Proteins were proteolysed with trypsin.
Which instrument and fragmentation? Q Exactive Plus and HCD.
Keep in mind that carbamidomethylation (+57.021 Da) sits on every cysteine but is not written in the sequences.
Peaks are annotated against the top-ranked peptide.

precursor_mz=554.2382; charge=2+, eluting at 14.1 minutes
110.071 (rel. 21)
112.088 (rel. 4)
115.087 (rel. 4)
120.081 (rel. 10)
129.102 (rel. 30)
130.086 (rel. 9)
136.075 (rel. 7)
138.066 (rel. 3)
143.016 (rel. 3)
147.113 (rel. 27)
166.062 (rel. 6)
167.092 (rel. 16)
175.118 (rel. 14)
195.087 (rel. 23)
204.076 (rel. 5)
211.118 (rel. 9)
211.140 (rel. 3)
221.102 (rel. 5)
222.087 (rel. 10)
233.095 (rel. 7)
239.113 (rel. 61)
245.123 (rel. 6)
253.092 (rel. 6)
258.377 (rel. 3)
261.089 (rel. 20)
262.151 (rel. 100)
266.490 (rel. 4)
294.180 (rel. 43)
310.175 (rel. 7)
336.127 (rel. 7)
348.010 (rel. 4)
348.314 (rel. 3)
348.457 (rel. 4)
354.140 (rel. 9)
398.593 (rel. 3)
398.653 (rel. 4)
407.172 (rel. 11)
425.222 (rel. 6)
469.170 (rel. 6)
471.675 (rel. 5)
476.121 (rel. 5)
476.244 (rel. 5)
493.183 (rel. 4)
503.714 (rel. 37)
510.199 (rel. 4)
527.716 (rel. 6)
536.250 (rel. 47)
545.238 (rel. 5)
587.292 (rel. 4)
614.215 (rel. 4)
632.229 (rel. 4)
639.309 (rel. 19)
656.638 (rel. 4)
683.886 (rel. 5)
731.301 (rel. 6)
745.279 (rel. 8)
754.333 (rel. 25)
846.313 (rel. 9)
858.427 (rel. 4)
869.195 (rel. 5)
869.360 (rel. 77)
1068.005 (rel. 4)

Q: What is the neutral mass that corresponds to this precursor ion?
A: Neutral mass = 2 × (m/z − 1.00728) = 1106.462 Da.

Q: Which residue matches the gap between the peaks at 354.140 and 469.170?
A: The residue matching the gap of 115.030 is aspartate (D), residue mass 115.027.

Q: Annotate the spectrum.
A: 175.118 [y1+], 262.151 [y2+], 476.244 [y4+], 639.309 [y5+], 754.333 [y6+], 869.360 [y7+], 503.714 [y8++], 239.113 [b2+], 354.140 [b3+], 469.170 [b4+], 632.229 [b5+], 731.301 [b6+], 245.123 [y2-NH3+], 221.102 [b2-H2O+], 336.127 [b3-H2O+], 614.215 [b5-H2O+], 211.118 [a2+], 545.238 [precursor-H2O++], 253.092 [int HD], 110.071 [imm H], 112.088 [imm R-NH3], 136.075 [imm Y]

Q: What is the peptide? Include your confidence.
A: THDDYVDSR (confident)

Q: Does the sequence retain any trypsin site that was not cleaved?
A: The peptide contains none.

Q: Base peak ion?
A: The ion at m/z 262.151 is y2+, corresponding to the last 2 residues (SR), charge 1+.

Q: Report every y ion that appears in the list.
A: y1, y2, y4, y5, y6, y7 and y8.